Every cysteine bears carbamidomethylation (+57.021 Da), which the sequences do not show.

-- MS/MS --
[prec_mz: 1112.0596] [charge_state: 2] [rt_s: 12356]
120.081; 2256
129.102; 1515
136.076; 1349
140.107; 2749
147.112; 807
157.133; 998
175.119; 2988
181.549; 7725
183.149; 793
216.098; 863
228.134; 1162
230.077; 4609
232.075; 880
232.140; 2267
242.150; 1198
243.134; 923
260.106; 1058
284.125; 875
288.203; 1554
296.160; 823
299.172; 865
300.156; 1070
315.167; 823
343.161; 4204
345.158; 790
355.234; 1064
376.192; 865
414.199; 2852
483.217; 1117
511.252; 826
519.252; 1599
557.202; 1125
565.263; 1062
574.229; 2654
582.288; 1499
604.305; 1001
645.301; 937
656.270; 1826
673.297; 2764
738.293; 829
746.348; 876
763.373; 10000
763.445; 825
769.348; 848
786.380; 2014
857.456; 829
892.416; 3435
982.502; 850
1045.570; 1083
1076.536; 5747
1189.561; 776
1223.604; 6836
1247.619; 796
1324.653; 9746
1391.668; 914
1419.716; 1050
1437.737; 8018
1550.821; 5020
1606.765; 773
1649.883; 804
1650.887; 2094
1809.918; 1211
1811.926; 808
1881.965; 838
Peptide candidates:
1) DNIACVILTFK[Propionyl]EPFGTEGR | probable, 90%
Modifications: propionylation on K11
Elemental formula: C99H155N25O31S
Mass error: +0.2 ppm
Cleavages seen: 14 of 18
Taxon: Homo sapiens
Identified fragments: 120.08 imm. F | 175.12 y1 | 228.13 internal NI | 230.08 b2 | 232.08 internal AC | 232.14 y2 | 260.11 internal CV | 299.17 internal NIA | 315.17 a3 | 343.16 b3 | 345.16 internal IAC | 414.20 b4 | 519.25 y5 | 557.20 b5-17 | 574.23 b5 | 645.30 a6 | 656.27 b6-17 | 673.30 b6 | 746.35 y7-17 | 763.37 y7 | 769.35 b7-17 | 786.38 b7 | 892.42 y8 | 982.50 b9-18 | 1076.54 y9 | 1223.60 y10 | 1324.65 y11 | 1419.72 y12-18 | 1437.74 y12 | 1550.82 y13 | 1649.88 y14 | 1809.92 y15

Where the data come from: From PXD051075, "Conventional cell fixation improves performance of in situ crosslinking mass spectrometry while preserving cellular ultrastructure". Species listed for the study: Escherichia coli and Homo sapiens. The sample: strain: A549; material: cells; treatment: no fixation; dose: 1 mM labeling reagent; time: 30 min labeling; medium: Ham's F-12K with 10% FBS. Proteins were subjected to digestion with trypsin. Run on Orbitrap Eclipse, fragmented with HCD.